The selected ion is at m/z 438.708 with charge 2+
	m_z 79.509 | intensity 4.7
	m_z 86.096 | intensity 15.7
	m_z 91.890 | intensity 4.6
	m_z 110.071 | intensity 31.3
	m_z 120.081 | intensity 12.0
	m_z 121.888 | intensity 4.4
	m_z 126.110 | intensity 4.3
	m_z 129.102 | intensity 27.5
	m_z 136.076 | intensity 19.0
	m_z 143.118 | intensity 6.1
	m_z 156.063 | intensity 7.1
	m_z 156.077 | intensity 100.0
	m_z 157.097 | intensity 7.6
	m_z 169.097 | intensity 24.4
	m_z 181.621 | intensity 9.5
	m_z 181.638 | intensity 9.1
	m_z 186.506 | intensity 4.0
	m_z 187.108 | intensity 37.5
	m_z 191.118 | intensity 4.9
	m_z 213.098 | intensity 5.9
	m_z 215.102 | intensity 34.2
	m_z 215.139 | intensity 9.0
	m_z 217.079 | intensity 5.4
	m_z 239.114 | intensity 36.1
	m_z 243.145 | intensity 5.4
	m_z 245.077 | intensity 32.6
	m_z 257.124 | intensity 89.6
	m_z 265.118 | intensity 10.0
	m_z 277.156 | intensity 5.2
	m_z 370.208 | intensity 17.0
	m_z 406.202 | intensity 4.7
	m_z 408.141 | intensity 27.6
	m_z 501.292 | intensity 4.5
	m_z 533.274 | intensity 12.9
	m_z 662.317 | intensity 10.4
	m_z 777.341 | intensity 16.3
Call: VDEYITH [99%]
Modified residues: none | Elemental formula: C39H57N9O14 | Bond coverage: 6 of 6 | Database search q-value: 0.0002 | Peptide ends: one end was not made by the enzyme | Stretches of unproven order: none
Annotated peaks: 156.077 is y1; 257.124 is y2; 370.208 is y3; 533.274 is y4; 662.317 is y5; 777.341 is y6; 215.102 is b2; 239.114 is y2-H2O; 187.108 is a2; 215.139 is internal IT; 245.077 is internal DE; 277.156 is internal YI; 408.141 is internal DEY; 86.096 is immonium L/I; 110.071 is immonium H; 136.076 is immonium Y

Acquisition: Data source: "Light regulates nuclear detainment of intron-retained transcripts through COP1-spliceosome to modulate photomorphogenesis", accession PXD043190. This one is from Arabidopsis thaliana. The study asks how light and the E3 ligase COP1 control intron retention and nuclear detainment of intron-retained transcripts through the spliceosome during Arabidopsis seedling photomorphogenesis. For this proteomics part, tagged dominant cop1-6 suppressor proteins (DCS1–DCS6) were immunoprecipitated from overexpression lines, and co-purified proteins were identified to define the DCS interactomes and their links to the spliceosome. Conditions of this sample: genotype: DCS1 overexpression (YFP tag); treatment: immunoprecipitation bait DCS1 (YFP tag). Protein cleavage by trypsin. These are HCD spectra acquired on Orbitrap Fusion.